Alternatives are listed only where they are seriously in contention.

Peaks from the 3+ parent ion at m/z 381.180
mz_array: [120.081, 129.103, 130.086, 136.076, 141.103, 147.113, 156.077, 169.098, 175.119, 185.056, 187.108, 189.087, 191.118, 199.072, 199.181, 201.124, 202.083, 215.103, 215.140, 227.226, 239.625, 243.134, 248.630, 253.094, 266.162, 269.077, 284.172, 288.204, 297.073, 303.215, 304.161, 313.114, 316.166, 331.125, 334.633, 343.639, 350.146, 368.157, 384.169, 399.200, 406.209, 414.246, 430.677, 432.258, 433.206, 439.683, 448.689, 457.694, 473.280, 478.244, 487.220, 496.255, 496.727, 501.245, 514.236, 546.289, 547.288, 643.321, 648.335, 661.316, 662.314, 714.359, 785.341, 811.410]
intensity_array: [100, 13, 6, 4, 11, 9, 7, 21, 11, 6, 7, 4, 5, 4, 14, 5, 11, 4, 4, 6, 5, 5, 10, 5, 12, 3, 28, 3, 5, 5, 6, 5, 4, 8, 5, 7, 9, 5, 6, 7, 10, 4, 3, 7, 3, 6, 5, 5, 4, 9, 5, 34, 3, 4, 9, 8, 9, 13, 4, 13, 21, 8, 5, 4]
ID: NSEPAFPDHK - secure, 99%
Bonds covered: 8 of 9
Taxon: Danio rerio
Neutral mass: 1140.518 Da
Order not shown by the fragments: N1-S2
Fragment assignments:
y1 147.11
y2 284.17
y3 399.20
y4 496.26
y4 2+ 248.63
y5 643.32
y6 714.36
y7 811.41
y7 2+ 406.21
b2 202.08
b3 331.13
y1-H2O 129.10
y1-NH3 130.09
y2-H2O 266.16
y4-H2O 478.24
y4-H2O 2+ 239.63
b2-NH3 185.06
b3-H2O 313.11
int PA-CO 141.10
int PA 169.10
int DH 253.09
int PAF 316.17
int PDH 350.15
Imm-F 120.08

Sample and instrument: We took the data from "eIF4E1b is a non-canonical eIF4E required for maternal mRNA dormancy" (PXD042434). Derived from Danio rerio. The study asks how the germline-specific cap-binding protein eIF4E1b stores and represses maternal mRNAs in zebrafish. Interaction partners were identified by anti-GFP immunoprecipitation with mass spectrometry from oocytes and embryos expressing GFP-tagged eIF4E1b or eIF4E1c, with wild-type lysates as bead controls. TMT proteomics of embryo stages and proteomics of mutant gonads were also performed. enzyme=trypsin. Fragmentation = HCD.